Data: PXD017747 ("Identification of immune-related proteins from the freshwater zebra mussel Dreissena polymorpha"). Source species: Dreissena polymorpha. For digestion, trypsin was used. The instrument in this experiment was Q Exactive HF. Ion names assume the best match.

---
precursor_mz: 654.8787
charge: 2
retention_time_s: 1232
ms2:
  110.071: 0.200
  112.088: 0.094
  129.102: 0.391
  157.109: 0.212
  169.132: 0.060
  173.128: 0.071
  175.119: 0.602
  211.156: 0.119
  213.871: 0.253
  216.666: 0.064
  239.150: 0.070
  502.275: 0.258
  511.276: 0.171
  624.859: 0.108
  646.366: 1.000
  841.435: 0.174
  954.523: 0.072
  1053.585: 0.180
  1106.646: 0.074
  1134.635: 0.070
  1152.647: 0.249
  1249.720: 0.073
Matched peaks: 175.119 = y1 +R, 841.435 = y8, 954.523 = y9 +I, 1053.585 = y10 +V, 1152.647 = y11 +V, 511.276 = b10 2+, 1134.635 = b11 +L, 157.109 = y1-H2O, 239.150 = b2-NH3, 502.275 = b10-H2O 2+, 1106.646 = a11, 646.366 = precursor-NH3 2+, 110.071 = imm(H), 112.088 = imm(R-NH3)
Putative IDs:
#1 RVVISAHGNSLR: near certain
Modified residues: none
Elemental formula: C55H97N21O16
Theoretical neutral mass: 1307.7422 Da
Precursor error: +0.5 ppm
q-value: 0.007
Species: Dreissena polymorpha